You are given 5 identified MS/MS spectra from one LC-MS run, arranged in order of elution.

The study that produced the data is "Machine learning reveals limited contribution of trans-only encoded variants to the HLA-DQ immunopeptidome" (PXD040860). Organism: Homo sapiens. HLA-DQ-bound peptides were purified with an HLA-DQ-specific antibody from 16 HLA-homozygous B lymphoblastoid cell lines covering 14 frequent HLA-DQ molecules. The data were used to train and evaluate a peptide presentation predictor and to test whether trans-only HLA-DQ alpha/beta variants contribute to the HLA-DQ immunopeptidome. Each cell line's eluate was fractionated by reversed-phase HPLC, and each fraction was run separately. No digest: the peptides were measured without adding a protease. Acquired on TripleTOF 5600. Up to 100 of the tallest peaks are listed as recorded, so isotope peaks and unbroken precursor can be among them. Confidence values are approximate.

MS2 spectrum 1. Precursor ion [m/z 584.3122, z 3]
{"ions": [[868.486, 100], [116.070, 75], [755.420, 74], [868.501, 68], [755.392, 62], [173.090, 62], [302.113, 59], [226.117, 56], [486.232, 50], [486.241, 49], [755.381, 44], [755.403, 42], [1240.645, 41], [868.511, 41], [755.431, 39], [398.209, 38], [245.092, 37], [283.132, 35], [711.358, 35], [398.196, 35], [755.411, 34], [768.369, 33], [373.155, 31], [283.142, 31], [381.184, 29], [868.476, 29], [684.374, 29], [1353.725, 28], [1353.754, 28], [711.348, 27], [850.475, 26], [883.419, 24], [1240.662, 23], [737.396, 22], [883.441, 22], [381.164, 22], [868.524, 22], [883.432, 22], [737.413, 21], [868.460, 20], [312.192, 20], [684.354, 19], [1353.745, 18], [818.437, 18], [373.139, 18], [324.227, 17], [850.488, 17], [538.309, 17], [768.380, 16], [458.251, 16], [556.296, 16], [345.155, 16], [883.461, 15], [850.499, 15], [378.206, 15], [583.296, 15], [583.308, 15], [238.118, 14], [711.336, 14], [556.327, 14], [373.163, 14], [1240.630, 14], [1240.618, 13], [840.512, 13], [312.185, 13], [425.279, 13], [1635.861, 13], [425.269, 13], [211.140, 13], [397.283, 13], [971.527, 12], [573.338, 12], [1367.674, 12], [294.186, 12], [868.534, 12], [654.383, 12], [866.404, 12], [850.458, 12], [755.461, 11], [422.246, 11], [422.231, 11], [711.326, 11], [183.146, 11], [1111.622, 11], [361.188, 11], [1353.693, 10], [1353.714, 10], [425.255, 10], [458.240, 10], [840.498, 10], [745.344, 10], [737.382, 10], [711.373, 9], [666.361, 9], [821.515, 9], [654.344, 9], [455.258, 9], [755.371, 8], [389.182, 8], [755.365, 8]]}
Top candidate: TPLLMQALPM[+15.9949]GALPQGP
Conf.: 99%
PTMs: oxidation on M10
Mass error: -0.6 ppm
Neutral mass: 1749.915 Da
Ions assigned:
116.07 → y1+
868.50 → b8+
173.09 → y2+
302.11 → int. PM[+15.9949]G
486.24 → int. PM[+15.9949]GAL
1240.65 → b12+
398.21 → y4+
755.41 → b7+
373.16 → int. PM[+15.9949]GA
283.14 → y3-H2O+
381.18 → y4-NH3+
684.37 → b6+
1353.73 → b13+
737.40 → b7-H2O+
883.43 → y9+
312.19 → b3+
324.23 → int. PLL
850.49 → b8-H2O+
538.31 → b5-H2O+
583.30 → int. PM[+15.9949]GALP
556.33 → b5+
425.28 → b4+
1635.86 → b16+
397.28 → a4+
294.19 → b3-H2O+
866.40 → y9-NH3+
840.50 → a8+
666.36 → b6-H2O+
389.18 → int. M[+15.9949]GAL

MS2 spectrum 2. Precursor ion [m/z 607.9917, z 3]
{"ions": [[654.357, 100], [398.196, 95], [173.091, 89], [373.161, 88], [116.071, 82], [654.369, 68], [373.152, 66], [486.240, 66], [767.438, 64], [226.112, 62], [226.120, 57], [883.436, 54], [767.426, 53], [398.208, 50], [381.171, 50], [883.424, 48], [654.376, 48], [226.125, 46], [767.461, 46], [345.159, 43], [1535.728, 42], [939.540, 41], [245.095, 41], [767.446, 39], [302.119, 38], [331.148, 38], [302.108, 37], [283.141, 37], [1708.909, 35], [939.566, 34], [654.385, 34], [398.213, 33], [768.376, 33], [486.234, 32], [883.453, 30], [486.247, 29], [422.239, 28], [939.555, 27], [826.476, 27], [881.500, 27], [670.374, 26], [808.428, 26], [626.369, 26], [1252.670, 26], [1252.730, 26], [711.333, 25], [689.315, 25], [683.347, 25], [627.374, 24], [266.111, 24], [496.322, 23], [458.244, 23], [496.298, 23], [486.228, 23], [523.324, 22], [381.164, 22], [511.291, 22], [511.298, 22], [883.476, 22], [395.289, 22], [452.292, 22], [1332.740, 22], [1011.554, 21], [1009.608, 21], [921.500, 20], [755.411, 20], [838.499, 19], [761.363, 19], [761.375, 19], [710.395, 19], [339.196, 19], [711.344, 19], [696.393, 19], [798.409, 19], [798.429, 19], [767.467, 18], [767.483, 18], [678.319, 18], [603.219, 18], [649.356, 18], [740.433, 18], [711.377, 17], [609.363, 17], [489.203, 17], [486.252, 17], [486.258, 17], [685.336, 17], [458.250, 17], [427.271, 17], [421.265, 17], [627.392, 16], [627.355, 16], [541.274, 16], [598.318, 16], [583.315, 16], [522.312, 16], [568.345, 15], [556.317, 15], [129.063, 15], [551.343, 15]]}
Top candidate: ATPLLMQALPM[+15.9949]GALPQGP
Conf.: 99%
PTMs: oxidation on M11
Mass error: +0.2 ppm
Neutral mass: 1820.953 Da
Ions assigned:
173.09 → b2+
116.07 → y1+
883.44 → y9+
398.21 → y4+
381.17 → y4-NH3+
939.54 → b9+
283.14 → y3-H2O+
826.48 → b8+
808.43 → b8-H2O+
496.32 → b5+
511.29 → y5+
921.50 → b9-H2O+
755.41 → b7+
627.36 → b6+

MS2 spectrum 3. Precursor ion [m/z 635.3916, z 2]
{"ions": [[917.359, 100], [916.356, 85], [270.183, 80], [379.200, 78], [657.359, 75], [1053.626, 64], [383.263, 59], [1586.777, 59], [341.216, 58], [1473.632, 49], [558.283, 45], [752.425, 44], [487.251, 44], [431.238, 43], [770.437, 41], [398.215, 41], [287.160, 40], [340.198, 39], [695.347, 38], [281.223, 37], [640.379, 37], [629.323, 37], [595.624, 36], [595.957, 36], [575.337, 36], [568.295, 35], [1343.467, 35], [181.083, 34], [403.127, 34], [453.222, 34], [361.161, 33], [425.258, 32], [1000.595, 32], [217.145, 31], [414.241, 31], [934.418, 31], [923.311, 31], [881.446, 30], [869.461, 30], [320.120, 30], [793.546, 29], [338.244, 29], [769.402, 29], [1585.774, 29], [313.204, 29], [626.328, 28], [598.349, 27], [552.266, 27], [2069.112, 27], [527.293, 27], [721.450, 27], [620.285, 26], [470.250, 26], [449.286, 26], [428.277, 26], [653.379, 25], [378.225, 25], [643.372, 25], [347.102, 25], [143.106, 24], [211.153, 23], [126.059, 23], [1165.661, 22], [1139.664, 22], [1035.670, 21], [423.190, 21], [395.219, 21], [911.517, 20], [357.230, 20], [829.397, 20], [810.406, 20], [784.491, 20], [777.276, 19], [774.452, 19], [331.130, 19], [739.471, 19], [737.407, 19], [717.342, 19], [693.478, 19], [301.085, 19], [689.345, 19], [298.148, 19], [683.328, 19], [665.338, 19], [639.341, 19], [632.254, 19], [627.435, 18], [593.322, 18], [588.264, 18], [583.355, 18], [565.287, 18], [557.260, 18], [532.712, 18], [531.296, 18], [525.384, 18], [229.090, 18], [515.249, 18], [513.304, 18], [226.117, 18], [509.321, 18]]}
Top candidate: GLVLLGSVVSGAVV
Conf.: 90%
PTMs: none
Mass error: -1.4 ppm
Neutral mass: 1268.769 Da
Ions assigned:
270.18 → b3+
1053.63 → b12+
383.26 → b4+
640.38 → b7+
1000.60 → y11+
217.15 → y2+
414.24 → y5-H2O+
721.45 → b8-H2O+
774.45 → y9+
739.47 → b8+
531.30 → y6+
513.30 → y6-H2O+

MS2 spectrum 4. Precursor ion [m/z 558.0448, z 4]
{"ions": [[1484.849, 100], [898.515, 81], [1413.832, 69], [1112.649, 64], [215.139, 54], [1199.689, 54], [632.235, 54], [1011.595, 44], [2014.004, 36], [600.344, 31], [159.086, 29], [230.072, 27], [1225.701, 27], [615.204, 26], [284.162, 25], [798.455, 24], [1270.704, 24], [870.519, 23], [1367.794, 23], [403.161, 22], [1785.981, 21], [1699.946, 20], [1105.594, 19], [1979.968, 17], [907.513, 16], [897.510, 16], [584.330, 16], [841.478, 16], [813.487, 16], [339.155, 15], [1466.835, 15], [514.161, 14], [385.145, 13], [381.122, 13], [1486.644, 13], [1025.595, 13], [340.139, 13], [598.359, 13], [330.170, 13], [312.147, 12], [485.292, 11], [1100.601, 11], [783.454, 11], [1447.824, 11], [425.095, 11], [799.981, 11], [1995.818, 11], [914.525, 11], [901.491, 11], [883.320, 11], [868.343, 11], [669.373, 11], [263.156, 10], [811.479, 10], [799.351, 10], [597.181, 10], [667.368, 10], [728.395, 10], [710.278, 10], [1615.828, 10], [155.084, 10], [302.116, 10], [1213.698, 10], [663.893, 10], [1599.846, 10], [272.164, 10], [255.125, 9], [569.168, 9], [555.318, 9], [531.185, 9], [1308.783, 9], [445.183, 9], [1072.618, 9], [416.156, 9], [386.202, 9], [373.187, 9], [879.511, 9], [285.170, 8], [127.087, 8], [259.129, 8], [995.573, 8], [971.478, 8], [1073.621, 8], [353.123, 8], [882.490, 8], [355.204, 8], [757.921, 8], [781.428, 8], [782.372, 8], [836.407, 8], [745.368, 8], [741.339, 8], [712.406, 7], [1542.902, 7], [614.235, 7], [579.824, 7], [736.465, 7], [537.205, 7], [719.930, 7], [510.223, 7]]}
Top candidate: DNWDTLASTLSKVREQLGPV
Conf.: 99%
PTMs: none
Mass error: +2.9 ppm
Neutral mass: 2228.150 Da
Ions assigned:
1484.85 → y14+
898.52 → y17-H2O++
1413.83 → y13+
1112.65 → y10+
215.14 → y2+
632.24 → b5+
230.07 → b2+
1225.70 → y11+
615.20 → b5-NH3+
798.46 → y7+
403.16 → int. WDT
907.51 → y17++
897.51 → y8+
841.48 → y16-NH3++
1466.84 → y14-H2O+
514.16 → b4-NH3+
1025.60 → y9+
330.17 → int. DTL
799.35 → b7-NH3+
667.37 → y18+++
155.08 → int. GP
302.12 → int. WD
663.89 → y12++
272.16 → y3+
531.19 → b4+
1308.78 → y12-H2O+
416.16 → b3+
879.51 → y8-H2O+
127.09 → int. GP-CO
781.43 → y7-NH3+
614.24 → b5-H2O+

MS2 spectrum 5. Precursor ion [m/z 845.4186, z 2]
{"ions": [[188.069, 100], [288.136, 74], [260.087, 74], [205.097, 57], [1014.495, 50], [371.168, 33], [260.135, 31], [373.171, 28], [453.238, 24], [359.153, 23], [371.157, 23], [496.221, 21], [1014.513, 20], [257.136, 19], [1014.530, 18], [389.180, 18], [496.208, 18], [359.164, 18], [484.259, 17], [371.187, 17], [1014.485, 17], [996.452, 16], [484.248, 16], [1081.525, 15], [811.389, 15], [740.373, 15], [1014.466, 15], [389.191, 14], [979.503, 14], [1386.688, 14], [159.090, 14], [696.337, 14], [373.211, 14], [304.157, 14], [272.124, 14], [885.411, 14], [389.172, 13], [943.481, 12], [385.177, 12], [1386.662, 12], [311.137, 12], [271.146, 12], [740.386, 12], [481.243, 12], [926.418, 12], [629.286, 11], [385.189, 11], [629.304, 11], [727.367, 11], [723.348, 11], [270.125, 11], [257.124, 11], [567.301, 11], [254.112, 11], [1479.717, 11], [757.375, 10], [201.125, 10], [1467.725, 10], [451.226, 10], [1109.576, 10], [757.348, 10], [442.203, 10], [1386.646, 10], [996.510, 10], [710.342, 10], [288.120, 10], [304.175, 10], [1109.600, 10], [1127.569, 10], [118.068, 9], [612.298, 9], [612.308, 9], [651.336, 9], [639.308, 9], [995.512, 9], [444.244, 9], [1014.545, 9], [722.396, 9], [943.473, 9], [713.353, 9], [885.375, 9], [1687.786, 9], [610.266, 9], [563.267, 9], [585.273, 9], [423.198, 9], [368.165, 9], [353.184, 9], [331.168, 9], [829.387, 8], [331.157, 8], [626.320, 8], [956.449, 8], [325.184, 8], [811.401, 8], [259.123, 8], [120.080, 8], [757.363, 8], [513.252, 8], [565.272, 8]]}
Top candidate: TWTIQGAANALSGDVW
Conf.: 85%
Other candidates: something unlisted (15%)
PTMs: none
Mass error: +4.0 ppm
Neutral mass: 1688.823 Da
Ions assigned:
288.14 → b2+
260.09 → int. SGD
205.10 → y1+
1014.50 → b10+
371.17 → b3-H2O+
260.14 → a2+
373.17 → int. LSGD
359.15 → int. SGDV
389.18 → b3+
484.26 → b4-H2O+
740.37 → b7-H2O+
159.09 → imm. W
304.16 → y2+
272.12 → int. GDV
1386.66 → b14+
926.42 → b9-NH3+
270.13 → b2-H2O+
257.12 → int. QGA
1467.73 → b15-H2O+
1109.58 → b11-H2O+
996.51 → b10-H2O+
1127.57 → b11+
612.31 → b5-H2O+
943.47 → b9+
563.27 → y5+
829.39 → b8+
811.40 → b8-H2O+